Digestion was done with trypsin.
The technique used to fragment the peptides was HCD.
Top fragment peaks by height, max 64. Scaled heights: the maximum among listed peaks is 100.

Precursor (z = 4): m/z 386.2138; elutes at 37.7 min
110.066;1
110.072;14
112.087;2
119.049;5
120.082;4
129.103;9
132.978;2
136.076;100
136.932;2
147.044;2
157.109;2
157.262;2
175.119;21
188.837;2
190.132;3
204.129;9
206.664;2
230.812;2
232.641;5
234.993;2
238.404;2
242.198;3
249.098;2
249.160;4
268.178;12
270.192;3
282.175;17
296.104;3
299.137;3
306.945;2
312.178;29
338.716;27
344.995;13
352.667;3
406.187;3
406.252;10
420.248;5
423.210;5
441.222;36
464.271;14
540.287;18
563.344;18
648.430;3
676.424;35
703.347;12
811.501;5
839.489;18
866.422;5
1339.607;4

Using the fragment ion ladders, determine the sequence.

The precursor, m/z 386.2138 with charge state 4+, has neutral mass 1540.826 Da.

y series, read from the C-terminus, beginning at water plus a proton (19.018):
y1 175.119: +156.101 = R
y2 312.178: +137.059 = H
y3 441.222: +129.044 = E
y4 540.287: +99.065 = V
y5 703.347: +163.060 = Y
y6 866.422: +163.075 = Y
MH+ - last y ion: 675.41 = residues left unassigned

Reading from the N-terminal end, the b series starts at a proton (1.007):
b2 270.192: +269.185 = perhaps L/I + R (order unknown)
b4 464.271: +194.079 = perhaps G + H (order unknown)
b5 563.344: +99.073 = V
b6 676.424: +113.080 = L/I
b7 839.489: +163.065 = Y

Sequence with mass gaps: <gap 269.185><gap 194.079>VLYYVEHR. L is written for L/I.

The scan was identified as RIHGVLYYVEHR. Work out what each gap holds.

Gap 269.185 -> RI (269.185)
Gap 194.079 -> HG (194.080)
The peptide's calculated mass is 1540.826 Da.

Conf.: 99%
Peak assignments:
* 110.07 = imm H
* 112.09 = imm R-NH3
* 136.08 = imm Y
* 157.11 = y1-H2O
* 175.12 = y1
* 204.13 = b3²⁺
* 232.64 = b4²⁺
* 242.20 = a2
* 270.19 = b2
* 282.18 = b5²⁺
* 312.18 = y2
* 338.72 = b6²⁺
* 420.25 = b7²⁺
* 423.21 = y3-H2O
* 441.22 = y3
* 464.27 = b4
* 540.29 = y4
* 563.34 = b5
* 648.43 = a6
* 676.42 = b6
* 703.35 = y5
* 839.49 = b7
* 866.42 = y6